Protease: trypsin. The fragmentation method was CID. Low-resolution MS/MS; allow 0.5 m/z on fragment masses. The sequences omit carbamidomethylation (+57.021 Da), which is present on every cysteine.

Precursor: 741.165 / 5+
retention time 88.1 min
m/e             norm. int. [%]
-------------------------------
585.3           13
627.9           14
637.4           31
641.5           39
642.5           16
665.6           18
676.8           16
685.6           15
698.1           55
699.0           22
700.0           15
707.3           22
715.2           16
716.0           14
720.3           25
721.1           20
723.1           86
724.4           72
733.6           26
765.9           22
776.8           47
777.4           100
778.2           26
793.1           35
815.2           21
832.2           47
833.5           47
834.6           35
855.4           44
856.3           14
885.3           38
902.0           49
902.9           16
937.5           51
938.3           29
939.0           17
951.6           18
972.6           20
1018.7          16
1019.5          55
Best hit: CCTLPEDQRLPCVEDYLSAILNRVCLLHEK
ID confidence: 0.90
Chemical formula: C157H257N45O50S4
Calculated monoisotopic mass: 3700.7834 Da
Intensity explained: 19%
Residues whose order the peaks leave open: C1-L10, P11-C12, V13-E14, Y16-S18, L21-K30
Assignments: b10²⁺ (637.4), y10²⁺ (641.5), y11²⁺ (698.1), y12²⁺ (733.6), b12²⁺ (765.9), b15²⁺ (937.5), y16²⁺ (972.6)